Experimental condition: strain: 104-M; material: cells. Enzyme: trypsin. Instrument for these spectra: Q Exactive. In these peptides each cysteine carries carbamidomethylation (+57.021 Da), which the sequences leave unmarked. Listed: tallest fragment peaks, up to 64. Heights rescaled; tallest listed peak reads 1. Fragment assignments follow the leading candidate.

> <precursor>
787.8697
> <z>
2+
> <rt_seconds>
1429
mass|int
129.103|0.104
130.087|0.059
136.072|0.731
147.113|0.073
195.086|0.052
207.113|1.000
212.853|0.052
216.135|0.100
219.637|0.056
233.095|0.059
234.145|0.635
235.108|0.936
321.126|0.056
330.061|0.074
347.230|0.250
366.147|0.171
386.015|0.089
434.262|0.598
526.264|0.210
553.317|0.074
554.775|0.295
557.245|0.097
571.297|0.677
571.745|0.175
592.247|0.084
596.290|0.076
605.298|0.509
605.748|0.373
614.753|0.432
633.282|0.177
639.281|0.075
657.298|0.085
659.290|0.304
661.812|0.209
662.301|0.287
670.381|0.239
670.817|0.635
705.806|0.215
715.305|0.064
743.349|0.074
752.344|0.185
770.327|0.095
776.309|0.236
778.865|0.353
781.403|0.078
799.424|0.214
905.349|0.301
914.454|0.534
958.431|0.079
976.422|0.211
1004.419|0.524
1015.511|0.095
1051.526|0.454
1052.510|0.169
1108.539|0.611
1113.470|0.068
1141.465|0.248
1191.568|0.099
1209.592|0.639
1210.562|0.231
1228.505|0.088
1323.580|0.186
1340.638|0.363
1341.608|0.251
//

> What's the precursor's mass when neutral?
Take the m/z, subtract 1.00728, multiply what remains by 2, and you get 1573.725 Da.

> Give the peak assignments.
147.113 is y1, 234.145 is y2, 347.230 is y3, 434.262 is y4, 670.381 is y6, 799.424 is y7, 914.454 is y8, 1051.526 is y9, 526.264 is y9^2+, 1108.539 is y10, 554.775 is y10^2+, 1209.592 is y11, 605.298 is y11^2+, 1340.638 is y12, 670.817 is y12^2+, 752.344 is y13^2+, 235.108 is b2, 366.147 is b3, 776.309 is b7, 905.349 is b8, 1004.419 is b9, 1141.465 is b10, 1228.505 is b11, 614.753 is b11^2+, 1341.608 is b12, 129.103 is y1-H2O, 130.087 is y1-NH3, 216.135 is y2-H2O, 553.317 is y5-H2O, 1191.568 is y11-H2O, 596.290 is y11-H2O^2+, 661.812 is y12-H2O^2+, 743.349 is y13-H2O^2+, 605.748 is b11-H2O^2+, 1323.580 is b12-H2O, 662.301 is b12-H2O^2+, 705.806 is b13-H2O^2+, 207.113 is a2, 976.422 is a9, 778.865 is precursor-H2O^2+, 195.086 is int. GH, 233.095 is int. MT

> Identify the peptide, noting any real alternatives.
AYMTGHDEVHSLSK, 99%

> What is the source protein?
Saccharopine dehydrogenase family protein (BruAb1_0361, Q57F24), residues 235 to 248.

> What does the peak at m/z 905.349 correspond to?
The ion observed at m/z 905.349 is b8. It represents the first 8 residues (AYMTGHDE), charge 1+.

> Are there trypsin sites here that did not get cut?
None.

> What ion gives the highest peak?
m/z 207.113 is identified as a2, representing the first 2 residues (AY), charge 1+, minus CO.